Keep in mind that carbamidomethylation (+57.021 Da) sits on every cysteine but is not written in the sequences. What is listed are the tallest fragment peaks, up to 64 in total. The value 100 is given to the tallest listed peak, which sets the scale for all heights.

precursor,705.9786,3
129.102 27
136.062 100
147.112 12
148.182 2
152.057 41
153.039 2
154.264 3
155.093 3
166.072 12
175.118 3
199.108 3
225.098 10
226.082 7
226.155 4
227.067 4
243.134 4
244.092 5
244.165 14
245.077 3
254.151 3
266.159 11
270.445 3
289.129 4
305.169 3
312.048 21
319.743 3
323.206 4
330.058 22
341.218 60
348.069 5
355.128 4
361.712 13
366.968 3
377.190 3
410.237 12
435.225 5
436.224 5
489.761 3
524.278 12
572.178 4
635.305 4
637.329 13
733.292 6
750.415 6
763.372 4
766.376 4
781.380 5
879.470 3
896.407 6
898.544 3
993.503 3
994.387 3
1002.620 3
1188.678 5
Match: HKEELLENEDEQNS(+79.97)PPK
Certainty: high, 99%
Next best: none close
Theoretical neutral mass: 2114.9158 Da
Precursor error: -0.8 ppm
Cleavages seen: 8 of 16
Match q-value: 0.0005
Neutral mass: 2114.914 Da
Residues the ladder does not order: H1-K2, E3-L5, E7-N8, D10-S14
Fragment assignments:
129.102 27 y1-H2O
136.062 100 ?
147.112 12 y1
148.182 2 ?
152.057 41 ?
153.039 2 ?
154.264 3 ?
155.093 3 ?
166.072 12 ?
175.118 3 ?
199.108 3 ?
225.098 10 ?
226.082 7 ?
226.155 4 y2-H2O
227.067 4 ?
243.134 4 ?
244.092 5 ?
244.165 14 y2
245.077 3 ?
254.151 3 ?
266.159 11 b2
270.445 3 ?
289.129 4 ?
305.169 3 ?
312.048 21 ?
319.743 3 ?
323.206 4 y3-H2O
330.058 22 ?
341.218 60 y3
348.069 5 ?
355.128 4 ?
361.712 13 ?
366.968 3 ?
377.190 3 b3-H2O
410.237 12 y4-H3PO4
435.225 5 ?
436.224 5 ?
489.761 3 ?
524.278 12 y5-H3PO4
572.178 4 ?
635.305 4 ?
637.329 13 b5
733.292 6 y6-NH3
750.415 6 b6
763.372 4 ?
766.376 4 ?
781.380 5 y7-H3PO4
879.470 3 ?
896.407 6 y8-H3PO4
898.544 3 ?
993.503 3 b8
994.387 3 y8
1002.620 3 ?
1188.678 5 ?

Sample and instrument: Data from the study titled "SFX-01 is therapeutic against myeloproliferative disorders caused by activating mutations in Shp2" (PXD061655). This one is from Mus musculus. Sample details: material: CD11b+ myeloid bone marrow cells; genotype: Ptpn11 D61G heterozygous; time: 2 h; medium: serum-free medium; extract: TiO2-enriched phosphopeptides. Peptides were generated by digestion with trypsin. MS used: Q Exactive.